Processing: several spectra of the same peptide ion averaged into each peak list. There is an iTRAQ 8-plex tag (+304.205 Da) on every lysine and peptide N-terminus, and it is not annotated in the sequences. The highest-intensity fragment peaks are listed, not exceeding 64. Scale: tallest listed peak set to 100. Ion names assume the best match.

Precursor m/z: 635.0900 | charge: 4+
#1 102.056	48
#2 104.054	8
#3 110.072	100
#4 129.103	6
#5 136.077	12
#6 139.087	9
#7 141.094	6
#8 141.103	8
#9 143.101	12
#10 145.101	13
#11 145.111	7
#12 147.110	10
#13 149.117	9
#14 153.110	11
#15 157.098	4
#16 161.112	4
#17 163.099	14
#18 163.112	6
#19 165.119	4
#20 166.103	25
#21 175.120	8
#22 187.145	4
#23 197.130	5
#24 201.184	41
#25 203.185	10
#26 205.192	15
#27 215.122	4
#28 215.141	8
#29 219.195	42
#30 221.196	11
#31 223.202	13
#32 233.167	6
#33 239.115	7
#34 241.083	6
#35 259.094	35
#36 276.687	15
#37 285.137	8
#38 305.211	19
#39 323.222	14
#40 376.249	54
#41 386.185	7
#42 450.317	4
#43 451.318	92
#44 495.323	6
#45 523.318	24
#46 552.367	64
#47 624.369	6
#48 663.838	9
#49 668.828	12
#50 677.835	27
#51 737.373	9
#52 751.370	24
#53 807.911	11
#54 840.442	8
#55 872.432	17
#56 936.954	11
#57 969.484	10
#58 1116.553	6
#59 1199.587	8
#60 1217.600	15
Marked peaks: y1 at 451.318, y2 at 552.367, y2 2+ at 276.687, b1 at 376.249, b2 at 523.318, b3 at 624.369, b5 at 840.442, b6 at 969.484, b7 at 1116.553, b8 at 1217.600, b9 2+ at 677.835, b10 2+ at 751.370, b11 2+ at 807.911, b12 2+ at 872.432, b13 2+ at 936.954, b8-H2O at 1199.587, b9-H2O 2+ at 668.828, a2 at 495.323, int. LT-CO at 187.145, int. LT-H2O at 197.130, int. LT at 215.141, int. TH at 239.115, int. EE-H2O at 241.083, int. EE at 259.094, int. HF at 285.137, int. FTH at 386.185, imm(E) at 102.056, imm(H) at 110.072, intact tag at 305.211
Call: AFTSEEFTHFLEELTK
Certainty: 99%
Other contenders: none close
Mods: only the fixed ones
Calculated mass: 2536.3311 Da
Bond coverage: 14 of 15
Protein: Enolase (eno, P0A6P9)
Residues: 267-282
Taxon: Escherichia coli

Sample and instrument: organism=Escherichia coli. Method used for fragmentation: HCD.